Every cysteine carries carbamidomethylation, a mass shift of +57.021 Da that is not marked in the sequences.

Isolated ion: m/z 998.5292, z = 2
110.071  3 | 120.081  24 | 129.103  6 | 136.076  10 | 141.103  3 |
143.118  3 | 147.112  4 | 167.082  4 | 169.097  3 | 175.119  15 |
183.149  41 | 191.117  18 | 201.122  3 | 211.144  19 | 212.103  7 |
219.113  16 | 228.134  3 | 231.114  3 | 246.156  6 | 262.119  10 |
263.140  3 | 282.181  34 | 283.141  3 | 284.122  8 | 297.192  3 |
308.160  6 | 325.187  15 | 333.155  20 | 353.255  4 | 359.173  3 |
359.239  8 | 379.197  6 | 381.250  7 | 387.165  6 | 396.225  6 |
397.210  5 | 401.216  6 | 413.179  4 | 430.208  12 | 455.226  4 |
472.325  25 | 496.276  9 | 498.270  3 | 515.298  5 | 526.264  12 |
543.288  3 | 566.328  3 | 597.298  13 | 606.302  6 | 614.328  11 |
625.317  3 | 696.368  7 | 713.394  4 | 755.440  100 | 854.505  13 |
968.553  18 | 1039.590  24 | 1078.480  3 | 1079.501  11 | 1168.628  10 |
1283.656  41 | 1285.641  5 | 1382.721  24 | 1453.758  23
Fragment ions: 120.081 -> F immonium, 141.103 -> int. PA-CO, 169.097 -> int. PA, 175.119 -> y1, 183.149 -> int. PI-CO, 191.117 -> a2, 211.144 -> int. PI, 212.103 -> int. NP, 219.113 -> b2, 246.156 -> y2, 262.119 -> int. FN, 282.181 -> int. PIA, 284.122 -> int. PAD, 325.187 -> int. NPI, 333.155 -> b3, 359.173 -> int. FNP, 359.239 -> y3, 381.250 -> int. PIAV, 396.225 -> int. NPIA, 397.210 -> int. PADI, 413.179 -> b4-NH3, 430.208 -> b4, 472.325 -> y4, 496.276 -> int. PIAVD, 515.298 -> a5, 526.264 -> b5-NH3, 543.288 -> b5, 597.298 -> b6-NH3, 614.328 -> b6, 625.317 -> int. PIAVDE, 696.368 -> b7-NH3, 713.394 -> b7, 755.440 -> y7, 854.505 -> y8, 968.553 -> y9, 1039.590 -> y10, 1168.628 -> y11, 1283.656 -> y12, 1382.721 -> y13, 1453.758 -> y14
Likeliest peptide: AFNPIAVDEANVPADILAR, near certain, 99%
PTMs: none; Theoretical neutral mass: 1995.0425 Da; Precursor mass error: +0.7 ppm; Backbone bonds with an ion: 15 of 18; Neutral mass: 1995.044 Da; Cleavage: one end was not made by the enzyme; Order taken from the database: A1-F2, P13-D15

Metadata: The peptides result from digestion with trypsin. Instrument used: Q Exactive. The peak lists were processed by MaxQuant, which moves fragments of known charge to their 1+ m/z.